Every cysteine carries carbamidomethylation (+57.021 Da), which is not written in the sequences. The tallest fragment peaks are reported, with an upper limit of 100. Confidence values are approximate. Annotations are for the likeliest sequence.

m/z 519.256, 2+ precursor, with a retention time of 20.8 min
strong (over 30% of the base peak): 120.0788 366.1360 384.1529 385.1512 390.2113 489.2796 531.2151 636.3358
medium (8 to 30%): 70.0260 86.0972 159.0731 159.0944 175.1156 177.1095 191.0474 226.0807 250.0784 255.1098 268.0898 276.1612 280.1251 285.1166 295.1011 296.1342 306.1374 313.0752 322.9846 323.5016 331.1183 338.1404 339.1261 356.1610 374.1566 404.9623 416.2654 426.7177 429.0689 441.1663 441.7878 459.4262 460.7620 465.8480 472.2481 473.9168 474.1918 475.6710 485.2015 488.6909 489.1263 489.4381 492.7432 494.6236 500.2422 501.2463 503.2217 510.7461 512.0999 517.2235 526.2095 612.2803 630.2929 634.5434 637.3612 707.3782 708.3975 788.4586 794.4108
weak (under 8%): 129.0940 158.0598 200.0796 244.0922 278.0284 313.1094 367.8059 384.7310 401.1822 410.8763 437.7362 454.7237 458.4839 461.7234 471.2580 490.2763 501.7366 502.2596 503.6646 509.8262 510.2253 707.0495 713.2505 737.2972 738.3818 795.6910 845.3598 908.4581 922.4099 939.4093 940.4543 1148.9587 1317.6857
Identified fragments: 175.1156 is y1, 276.1612 is y2, 390.2113 is y3, 489.2796 is y4, 636.3358 is y5, 707.3782 is y6, 794.4108 is y7, 908.4581 is y8, 454.7237 is y8++, 244.0922 is b2, 331.1183 is b3, 471.2580 is y4-H2O, 472.2481 is y4-NH3, 226.0807 is b2-H2O, 313.1094 is b3-H2O, 384.1529 is b4-H2O, 531.2151 is b5-H2O, 630.2929 is b6-H2O, 845.3598 is b8-H2O, 510.7461 is p-NH3++, 120.0788 is imm(F)
Matches:
- ENSAFVNTR, 99%
Mods: none | Theoretical neutral mass: 1036.4938 Da | Neutral mass: 1036.497 Da

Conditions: Taxonomy: Morus alba. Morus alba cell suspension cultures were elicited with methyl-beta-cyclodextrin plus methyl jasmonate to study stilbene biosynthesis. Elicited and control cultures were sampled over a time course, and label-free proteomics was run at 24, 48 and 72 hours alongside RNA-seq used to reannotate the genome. Proteins were cut into peptides with trypsin. Fragmentation by CID; spectra measured on 6550 iFunnel Q-TOF LC/MS.